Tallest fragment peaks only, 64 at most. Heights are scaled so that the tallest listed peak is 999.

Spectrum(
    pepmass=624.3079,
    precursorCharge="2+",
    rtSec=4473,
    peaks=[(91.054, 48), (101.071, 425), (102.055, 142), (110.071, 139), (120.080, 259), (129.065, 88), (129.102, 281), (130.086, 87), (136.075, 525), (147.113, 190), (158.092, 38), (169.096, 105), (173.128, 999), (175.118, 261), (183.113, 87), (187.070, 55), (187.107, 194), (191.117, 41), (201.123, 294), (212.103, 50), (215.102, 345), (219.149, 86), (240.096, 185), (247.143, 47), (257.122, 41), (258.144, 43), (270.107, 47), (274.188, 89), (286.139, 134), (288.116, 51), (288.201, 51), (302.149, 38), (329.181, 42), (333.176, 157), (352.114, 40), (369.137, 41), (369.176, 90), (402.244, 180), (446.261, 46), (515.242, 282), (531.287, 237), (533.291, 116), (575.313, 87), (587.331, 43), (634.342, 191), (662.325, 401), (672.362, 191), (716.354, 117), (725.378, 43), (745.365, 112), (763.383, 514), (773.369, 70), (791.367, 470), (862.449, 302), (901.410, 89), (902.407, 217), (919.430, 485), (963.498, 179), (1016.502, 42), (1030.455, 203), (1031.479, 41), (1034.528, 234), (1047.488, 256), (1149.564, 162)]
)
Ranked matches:
- SLQQEMENLR	near certain
Modifications: none | Chemical formula: C50H86N16O19S | Share of listed intensity explained: 47% | Bonds covered: 8 of 9 | Protein's organism: Mytilus edulis | Residues whose order the peaks leave open: S1-L2
Matched peaks:
- y1, 175.118
- y2, 288.201
- y3, 402.244
- y4, 531.287
- y5, 662.325
- y6, 791.367
- y7, 919.430
- y8, 1047.488
- b2, 201.123
- b3, 329.181
- y1-NH3, 158.092
- y7-H2O, 901.410
- y7-NH3, 902.407
- y8-NH3, 1030.455
- y8-H2O²⁺, 515.242
- b2-H2O, 183.113
- a2, 173.128
- internal-QQ, 257.122
- Q immonium, 101.071
- E immonium, 102.055
Looks chimeric with: VDATVETSLGEK (2+, m/z 624.82): y1 147.113, b2 215.102, b3 286.139, y3 333.176, y4 446.261, y5 533.291, y6 634.342, y7 763.383, y8 862.449, y9 963.498, y10 1034.528, y11 1149.564

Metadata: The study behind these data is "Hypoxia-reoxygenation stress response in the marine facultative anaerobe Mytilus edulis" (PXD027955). The sample comes from Mytilus edulis. The sample: material: digestive gland mitochondria; extract: phosphoprotein enrichment; treatment: hypoxia-reoxygenation (10 min anoxia, 15 min reoxygenation). The sample was digested using trypsin. Source instrument: Q Exactive.